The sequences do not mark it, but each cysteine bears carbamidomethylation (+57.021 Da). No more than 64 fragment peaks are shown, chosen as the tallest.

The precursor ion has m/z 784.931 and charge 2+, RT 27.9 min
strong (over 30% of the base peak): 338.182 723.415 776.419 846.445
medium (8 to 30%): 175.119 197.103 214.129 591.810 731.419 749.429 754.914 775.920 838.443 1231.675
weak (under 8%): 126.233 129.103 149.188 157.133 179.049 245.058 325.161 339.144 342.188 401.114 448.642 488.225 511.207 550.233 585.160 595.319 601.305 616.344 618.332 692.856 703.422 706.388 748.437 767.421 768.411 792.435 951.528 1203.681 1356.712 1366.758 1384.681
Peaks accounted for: 175.119 (y1), 197.103 (b2-NH3), 214.129 (b2), 325.161 (b3-NH3), 338.182 (y2), 342.188 (b3), 488.225 (b4-NH3), 595.319 (y4), 601.305 (b5-NH3), 616.344 (b10++), 618.332 (b5), 703.422 (a6), 706.388 (y5-NH3), 723.415 (y5), 731.419 (b6), 775.920 (precursor-H2O++), 776.419 (precursor-NH3++), 838.443 (y6), 846.445 (b7), 951.528 (y7), 1203.681 (a10), 1231.675 (b10)
Putative IDs:
1. GRQYLLDKKEYR (prob. 99%)
Molecular formula: C70H113N21O20; Explained intensity: 83%; Bond coverage: 8 of 11; Protein's organism: Homo sapiens; Observed mass: 1567.847 Da

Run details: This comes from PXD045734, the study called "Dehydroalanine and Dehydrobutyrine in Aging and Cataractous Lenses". Source organism: Homo sapiens. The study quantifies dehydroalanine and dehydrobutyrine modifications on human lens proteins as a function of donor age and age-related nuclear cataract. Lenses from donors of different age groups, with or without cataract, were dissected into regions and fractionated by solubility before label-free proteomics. The sample: material: lens fiber cells; extract: urea-insoluble fraction; lens region: outer nucleus. Digestion enzyme: trypsin. Run on Q Exactive, fragmented with HCD.